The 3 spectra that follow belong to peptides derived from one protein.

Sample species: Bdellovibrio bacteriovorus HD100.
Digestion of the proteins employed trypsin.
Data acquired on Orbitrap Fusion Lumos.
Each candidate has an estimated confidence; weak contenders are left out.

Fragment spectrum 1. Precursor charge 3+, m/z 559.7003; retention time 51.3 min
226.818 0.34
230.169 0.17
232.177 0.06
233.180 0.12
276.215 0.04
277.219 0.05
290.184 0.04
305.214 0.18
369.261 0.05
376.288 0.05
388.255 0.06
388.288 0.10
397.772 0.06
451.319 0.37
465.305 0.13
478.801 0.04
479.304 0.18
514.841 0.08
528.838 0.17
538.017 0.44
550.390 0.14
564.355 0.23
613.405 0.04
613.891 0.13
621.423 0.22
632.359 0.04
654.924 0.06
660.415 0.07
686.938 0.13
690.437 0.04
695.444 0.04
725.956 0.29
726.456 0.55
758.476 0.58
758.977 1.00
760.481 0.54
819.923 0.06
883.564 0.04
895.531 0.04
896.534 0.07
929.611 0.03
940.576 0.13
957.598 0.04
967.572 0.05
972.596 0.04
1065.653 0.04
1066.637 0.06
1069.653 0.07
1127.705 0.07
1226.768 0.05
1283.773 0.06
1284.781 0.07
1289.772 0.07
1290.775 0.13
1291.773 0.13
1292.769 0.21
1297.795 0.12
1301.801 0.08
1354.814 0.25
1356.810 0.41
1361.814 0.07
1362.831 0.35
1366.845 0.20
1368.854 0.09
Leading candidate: (+304.21)-K(+304.21)GYVAVK(+304.21) 0.99
Assigned peaks:
intact tag 305.214
b_1(2+) 369.261
b_2(2+) 397.772
y_1 451.319
b_3(2+) 479.304
b_4(2+) 528.838
y_2 550.390
b_5(2+) 564.355
b_6(2+) 613.891
y_3 621.423
y_5 883.564
a_3 929.611
y_6 940.576
b_3 957.598
b_5 1127.705
b_6 1226.768

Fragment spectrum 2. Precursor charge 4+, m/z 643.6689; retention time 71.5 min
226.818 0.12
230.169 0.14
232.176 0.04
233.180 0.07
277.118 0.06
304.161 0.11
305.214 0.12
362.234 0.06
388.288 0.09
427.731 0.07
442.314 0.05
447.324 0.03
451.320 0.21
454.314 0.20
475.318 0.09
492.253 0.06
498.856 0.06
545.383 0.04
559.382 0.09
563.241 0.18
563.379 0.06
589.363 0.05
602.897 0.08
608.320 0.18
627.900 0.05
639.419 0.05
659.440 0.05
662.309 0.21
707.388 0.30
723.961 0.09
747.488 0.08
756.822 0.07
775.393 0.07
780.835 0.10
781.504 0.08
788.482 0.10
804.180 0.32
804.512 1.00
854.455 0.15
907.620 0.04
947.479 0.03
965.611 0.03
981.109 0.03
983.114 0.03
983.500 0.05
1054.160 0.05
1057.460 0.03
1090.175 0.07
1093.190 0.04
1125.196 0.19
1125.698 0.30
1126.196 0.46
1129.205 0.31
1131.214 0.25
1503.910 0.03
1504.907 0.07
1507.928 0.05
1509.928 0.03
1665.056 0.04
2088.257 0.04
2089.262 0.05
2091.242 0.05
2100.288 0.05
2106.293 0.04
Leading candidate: (+304.21)-GIK(+304.21)PLSLEEIK(+304.21)K(+304.21) 0.99
Assigned peaks:
intact tag 305.214
b_1 362.234
y_2(2+) 442.314
a_2 447.324
y_1 451.320
b_3(2+) 454.314
b_2 475.318
y_3(2+) 498.856
b_5(2+) 559.382
y_4(2+) 563.379
b_6(2+) 602.897
y_5(2+) 627.900
parent-NH3(4+) 639.419
b_7(2+) 659.440
b_8(2+) 723.961
b_9(2+) 788.482
b_3 907.620
Looks chimeric with: (+304.21)-STDVFEATLVGSDER, 3+, precursor 644.00. Ions: y_2 304.161, y_5 563.241, b_3 608.320, y_6 662.309, b_4 707.388, y_7 775.393, b_5 854.455, y_9 947.479, b_6 983.500

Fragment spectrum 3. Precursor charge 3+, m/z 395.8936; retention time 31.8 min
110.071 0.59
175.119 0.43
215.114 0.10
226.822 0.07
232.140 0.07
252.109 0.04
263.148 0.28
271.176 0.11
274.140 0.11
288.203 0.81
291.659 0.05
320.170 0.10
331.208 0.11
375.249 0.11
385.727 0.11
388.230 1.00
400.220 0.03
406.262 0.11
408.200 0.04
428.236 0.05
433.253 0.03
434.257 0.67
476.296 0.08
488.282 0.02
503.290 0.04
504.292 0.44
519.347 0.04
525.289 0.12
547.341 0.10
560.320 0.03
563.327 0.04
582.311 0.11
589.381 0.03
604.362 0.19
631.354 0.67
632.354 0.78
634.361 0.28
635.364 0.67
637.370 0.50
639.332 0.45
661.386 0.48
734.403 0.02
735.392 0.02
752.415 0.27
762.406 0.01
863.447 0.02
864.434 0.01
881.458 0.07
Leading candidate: (+304.21)-EIGGHGVGR 0.99
Assigned peaks:
imm(H) 110.071
y_1 175.119
y_2-NH3 215.114
y_2 232.140
int(GGH) 252.109
y_5(2+) 263.148
y_6(2+) 291.659
y_7(2+) 320.170
y_3 331.208
y_4 388.230
a_1 406.262
b_6(2+) 428.236
b_1 434.257
a_2 519.347
y_5 525.289
b_2 547.341
y_6 582.311
b_3 604.362
y_7 639.332
b_4 661.386
y_8-NH3 735.392
y_8 752.415

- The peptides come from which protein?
  Methionine aminopeptidase (map, Q6MNC1).

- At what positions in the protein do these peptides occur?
  GIKPLSLEEIKK (2-13), KGYVAVK (159-165), EIGGHGVGR (166-174).

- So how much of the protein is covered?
  11% of the protein: 28 of 254 residues.